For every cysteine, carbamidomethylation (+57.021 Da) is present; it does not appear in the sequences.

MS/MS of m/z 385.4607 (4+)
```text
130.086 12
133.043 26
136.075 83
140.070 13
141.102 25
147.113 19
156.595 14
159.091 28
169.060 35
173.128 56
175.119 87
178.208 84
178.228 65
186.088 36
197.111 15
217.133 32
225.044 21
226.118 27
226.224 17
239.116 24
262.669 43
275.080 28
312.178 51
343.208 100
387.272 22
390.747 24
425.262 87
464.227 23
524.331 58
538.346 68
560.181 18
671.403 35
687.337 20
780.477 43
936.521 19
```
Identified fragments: 175.119 y1; 425.262 y3; 538.346 y4; 312.178 y2; 780.477 y5; 186.088 b2; 169.060 b2-NH3; 133.043 immonium C(cam); 390.747 y5 2+; 156.595 y2 2+
Match: GQTVCNVK(+114.04)LLHR (99%)
Modifications: a diglycine remnant of ubiquitin on K8 | Formula: C64H111N23O19S | Theoretical neutral mass: 1537.8147 Da | Precursor mass error: -0.7 ppm | Explained intensity: 35% | Backbone bonds with an ion: 6 of 11 | Protein: Nuclear pore complex protein Nup205 (NUP205, Q92621) | Organism: Homo sapiens | Neutral mass: 1537.814 Da | Residues whose order the peaks leave open: G1-Q2, T3-V7

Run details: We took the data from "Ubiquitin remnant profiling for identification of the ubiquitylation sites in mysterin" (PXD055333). The sample under study is from Homo sapiens. Sample details: strain: HEK293T; material: cells; genotype: mysterin ATPase mutant (K2426A/K2775A) overexpression; extract: K-ε-GG ubiquitin remnant peptide enrichment. The peptides result from digestion with trypsin. MS/MS on Orbitrap Fusion Lumos, fragmentation by HCD.